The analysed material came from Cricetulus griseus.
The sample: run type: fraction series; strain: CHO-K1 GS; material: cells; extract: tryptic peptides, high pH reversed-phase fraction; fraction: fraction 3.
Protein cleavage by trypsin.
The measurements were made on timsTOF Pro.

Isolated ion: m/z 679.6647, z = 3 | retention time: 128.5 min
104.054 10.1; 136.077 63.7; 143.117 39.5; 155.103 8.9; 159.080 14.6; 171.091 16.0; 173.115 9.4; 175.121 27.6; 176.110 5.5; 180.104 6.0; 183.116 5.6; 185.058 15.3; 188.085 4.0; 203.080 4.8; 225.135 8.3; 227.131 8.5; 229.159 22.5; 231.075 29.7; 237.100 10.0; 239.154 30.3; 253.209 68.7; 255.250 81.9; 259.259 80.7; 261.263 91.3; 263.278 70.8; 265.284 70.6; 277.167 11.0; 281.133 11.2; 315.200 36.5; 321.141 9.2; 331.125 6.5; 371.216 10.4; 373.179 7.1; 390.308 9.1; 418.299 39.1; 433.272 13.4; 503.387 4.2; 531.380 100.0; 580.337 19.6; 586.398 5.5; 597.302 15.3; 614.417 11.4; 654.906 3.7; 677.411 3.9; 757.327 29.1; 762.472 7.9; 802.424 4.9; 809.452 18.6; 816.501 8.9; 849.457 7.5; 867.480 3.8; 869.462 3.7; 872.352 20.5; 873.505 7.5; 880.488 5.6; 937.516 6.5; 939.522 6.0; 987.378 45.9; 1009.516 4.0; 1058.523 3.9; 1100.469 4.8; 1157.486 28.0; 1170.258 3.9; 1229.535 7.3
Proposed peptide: [+304.2071]-LLMM[+15.9949]AGIDDC[+57.0215]YTSAR, probability 65%; else [+304.2071]-LLM[+15.9949]MAGIDDC[+57.0215]YTSAR, probability 30%
These differ only in where the modification sits.
Neutral mass: 2035.972 Da
Labelled peaks (top candidate):
175.121	y1
597.302	y5
757.327	y6
872.352	y7
987.378	y8
1100.469	y9
1157.486	y10
418.299	b1
531.380	b2
809.452	b4
880.488	b5
937.516	b6
390.308	a1
503.387	a2
104.054	immonium M
136.077	immonium Y